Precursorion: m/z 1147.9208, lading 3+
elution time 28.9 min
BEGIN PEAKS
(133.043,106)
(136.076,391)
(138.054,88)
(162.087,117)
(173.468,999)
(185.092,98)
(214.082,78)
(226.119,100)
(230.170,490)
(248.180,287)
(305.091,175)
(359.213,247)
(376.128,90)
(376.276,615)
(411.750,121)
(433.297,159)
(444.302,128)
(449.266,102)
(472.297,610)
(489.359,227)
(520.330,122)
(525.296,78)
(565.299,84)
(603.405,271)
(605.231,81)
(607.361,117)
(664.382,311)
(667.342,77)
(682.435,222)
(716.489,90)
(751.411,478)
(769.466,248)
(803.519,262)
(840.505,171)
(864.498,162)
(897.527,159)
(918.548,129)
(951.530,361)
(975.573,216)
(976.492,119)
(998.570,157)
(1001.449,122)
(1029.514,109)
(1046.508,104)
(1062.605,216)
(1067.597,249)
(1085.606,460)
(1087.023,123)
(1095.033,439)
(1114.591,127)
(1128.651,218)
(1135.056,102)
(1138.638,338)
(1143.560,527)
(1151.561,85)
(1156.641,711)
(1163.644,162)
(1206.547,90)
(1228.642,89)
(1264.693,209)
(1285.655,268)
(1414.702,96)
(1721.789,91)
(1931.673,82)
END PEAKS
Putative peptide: (+229.16)-EIPISAGTSAPPPSSVSGYEGNYSLSGSSGK(+229.16)
Probability correct: 0.99
PTMs: a TMT 6/10/11-plex tag on the N-terminus and a TMT 6/10/11-plex tag on K31
Elemental formula: C144[13C]8H239N35[15N]2O53
Calculated monoisotopic mass: 3440.7353 Da
Precursor error: +1.5 ppm
Intensity explained: 64%
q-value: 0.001
Source protein: Uncharacterized protein (CTHT_0050330, G0SD06)
Taxon: Chaetomium thermophilum
Order taken from the database: P3-I4, P13-Y19
Ion assignments: 136.076: imm. Y | 185.092: int(PS) | 230.170: tag ion | 359.213: b1+ | 376.276: y1+ | 433.297: y2+ | 444.302: a2+ | 472.297: b2+ | 520.330: y3+ | 565.299: int(PPPSSV) | 607.361: y4+ | 664.382: y5+ | 682.435: b4+ | 751.411: y6+ | 769.466: b5+ | 840.505: b6+ | 864.498: y7+ | 897.527: b7+ | 951.530: y8+ | 998.570: b8+ | 1046.508: y19++ | 1067.597: b9-H2O+ | 1085.606: b9+ | 1095.033: y20++ | 1114.591: y9+ | 1128.651: a10+ | 1135.056: y21-NH3++ | 1138.638: b10-H2O+ | 1143.560: y21++ | 1156.641: b10+ | 1228.642: y10+ | 1285.655: y11+ | 1414.702: y12+

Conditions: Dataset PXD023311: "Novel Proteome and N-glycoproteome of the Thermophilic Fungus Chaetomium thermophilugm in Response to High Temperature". Organism of origin: Thermochaetoides thermophila. Sample conditions: strain: CGMCC 3.17990; material: mycelium; medium: CCM medium; time: 3 days growth; temperature: 30, 50 and 55 °C mixed in one TMT set; fraction: 3. Protease used: trypsin. MS/MS on Q Exactive Plus, fragmentation by HCD.